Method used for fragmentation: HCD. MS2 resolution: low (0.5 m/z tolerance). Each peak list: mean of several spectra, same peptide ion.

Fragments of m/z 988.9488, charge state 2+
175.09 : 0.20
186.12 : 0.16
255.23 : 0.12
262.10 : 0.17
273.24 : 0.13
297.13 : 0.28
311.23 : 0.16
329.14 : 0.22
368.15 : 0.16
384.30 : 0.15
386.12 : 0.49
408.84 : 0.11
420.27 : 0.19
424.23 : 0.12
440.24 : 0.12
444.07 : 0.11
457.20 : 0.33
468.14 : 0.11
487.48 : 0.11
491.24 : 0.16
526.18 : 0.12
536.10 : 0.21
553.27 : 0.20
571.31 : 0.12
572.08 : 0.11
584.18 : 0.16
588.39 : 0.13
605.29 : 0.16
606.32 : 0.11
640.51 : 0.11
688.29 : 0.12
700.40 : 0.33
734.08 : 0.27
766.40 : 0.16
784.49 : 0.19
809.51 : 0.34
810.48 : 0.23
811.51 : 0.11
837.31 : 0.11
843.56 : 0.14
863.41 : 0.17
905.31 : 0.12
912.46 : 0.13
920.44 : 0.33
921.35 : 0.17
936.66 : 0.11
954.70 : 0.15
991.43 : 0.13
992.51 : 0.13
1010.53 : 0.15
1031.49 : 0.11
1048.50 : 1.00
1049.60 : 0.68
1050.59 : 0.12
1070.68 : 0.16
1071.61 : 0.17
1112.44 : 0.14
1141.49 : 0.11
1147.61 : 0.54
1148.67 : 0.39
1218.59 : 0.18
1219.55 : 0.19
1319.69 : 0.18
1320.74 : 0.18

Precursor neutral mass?
It comes to 1975.883 Da, via (m/z − 1.00728) × 2.

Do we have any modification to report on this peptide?
No, there is none to report.

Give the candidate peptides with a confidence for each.
ATGGGANETAVGAGEENASASR
Posterior probability: 0.99

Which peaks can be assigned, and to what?
- 175.09: y1
- 262.10: y2
- 420.27: y4
- 491.24: y5
- 605.29: y6
- 863.41: y8
- 912.46: b11-NH3
- 920.44: y9
- 921.35: y9 isotope
- 991.43: y10
- 1031.49: y11-NH3
- 1048.50: y11
- 1049.60: y11 isotope
- 1147.61: y12
- 1148.67: y12 isotope
- 1218.59: y13
- 1319.69: y14
- 1320.74: y14 isotope

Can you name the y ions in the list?
y1, y2, y4, y5, y6, y8, y9, y10, y11, y12, y13 and y14.

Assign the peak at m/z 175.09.
The signal at m/z 175.09 corresponds to y1, namely the last residue (R), charge 1+.